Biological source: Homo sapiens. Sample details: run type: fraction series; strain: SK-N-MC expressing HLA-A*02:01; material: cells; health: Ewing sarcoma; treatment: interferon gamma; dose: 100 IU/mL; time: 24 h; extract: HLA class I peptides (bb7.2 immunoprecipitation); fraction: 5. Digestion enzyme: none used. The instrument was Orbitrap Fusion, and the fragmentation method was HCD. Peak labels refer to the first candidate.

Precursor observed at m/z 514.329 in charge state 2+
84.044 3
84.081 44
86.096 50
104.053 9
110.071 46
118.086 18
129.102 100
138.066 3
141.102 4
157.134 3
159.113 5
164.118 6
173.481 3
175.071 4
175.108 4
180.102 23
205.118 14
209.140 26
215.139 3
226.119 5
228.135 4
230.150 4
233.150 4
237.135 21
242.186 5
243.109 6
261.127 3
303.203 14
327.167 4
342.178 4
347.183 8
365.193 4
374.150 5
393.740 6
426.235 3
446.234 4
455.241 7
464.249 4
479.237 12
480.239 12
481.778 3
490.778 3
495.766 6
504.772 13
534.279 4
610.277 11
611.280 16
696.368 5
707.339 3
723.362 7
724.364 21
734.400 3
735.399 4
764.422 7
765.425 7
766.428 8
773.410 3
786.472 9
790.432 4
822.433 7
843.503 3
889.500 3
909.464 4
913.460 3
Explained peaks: 84.044 -> imm. Q-NH3, 84.081 -> imm. K-NH3, 86.096 -> imm. L/I, 215.139 -> y2-H2O, 233.150 -> y2, 242.186 -> b2, 393.740 -> y7²⁺, 786.472 -> y7
Ranked matches:
#1 KLPQTVKTL (very weak, 25%)
Neutral mass: 1026.643 Da